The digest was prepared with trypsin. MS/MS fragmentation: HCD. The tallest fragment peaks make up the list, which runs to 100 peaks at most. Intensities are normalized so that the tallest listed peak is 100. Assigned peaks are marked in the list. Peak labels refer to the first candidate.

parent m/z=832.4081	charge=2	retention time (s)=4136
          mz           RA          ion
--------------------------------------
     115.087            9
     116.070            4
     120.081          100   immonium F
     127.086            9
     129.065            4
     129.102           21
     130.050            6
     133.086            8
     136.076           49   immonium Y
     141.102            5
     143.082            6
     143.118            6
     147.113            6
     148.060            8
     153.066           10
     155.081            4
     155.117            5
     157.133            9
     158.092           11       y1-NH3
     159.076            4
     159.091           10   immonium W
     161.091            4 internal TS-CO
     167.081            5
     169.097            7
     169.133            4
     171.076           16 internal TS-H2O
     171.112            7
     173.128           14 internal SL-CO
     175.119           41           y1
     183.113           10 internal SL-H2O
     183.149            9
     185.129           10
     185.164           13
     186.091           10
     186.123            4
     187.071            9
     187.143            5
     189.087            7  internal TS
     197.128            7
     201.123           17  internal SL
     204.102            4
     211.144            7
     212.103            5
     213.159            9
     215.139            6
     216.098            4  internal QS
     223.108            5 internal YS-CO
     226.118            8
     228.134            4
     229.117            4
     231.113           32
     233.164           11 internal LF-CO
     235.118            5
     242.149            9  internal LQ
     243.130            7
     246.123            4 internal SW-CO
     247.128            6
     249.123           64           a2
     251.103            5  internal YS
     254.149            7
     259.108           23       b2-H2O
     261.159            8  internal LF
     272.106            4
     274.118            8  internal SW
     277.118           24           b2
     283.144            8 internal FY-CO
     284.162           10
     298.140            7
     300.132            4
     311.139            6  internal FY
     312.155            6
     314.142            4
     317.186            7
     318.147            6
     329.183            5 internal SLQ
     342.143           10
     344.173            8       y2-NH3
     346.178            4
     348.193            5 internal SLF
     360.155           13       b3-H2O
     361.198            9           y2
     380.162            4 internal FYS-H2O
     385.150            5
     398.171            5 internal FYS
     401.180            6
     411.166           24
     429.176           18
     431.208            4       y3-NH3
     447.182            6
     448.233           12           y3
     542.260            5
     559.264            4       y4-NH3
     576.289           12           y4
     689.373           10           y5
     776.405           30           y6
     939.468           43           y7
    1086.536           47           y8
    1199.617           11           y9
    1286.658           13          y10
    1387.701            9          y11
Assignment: EFTSLFYSLQSWR
Certainty: 99%
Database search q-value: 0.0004 | Neutral mass: 1662.802 Da | Order not fixed by the main ion series: E1-F2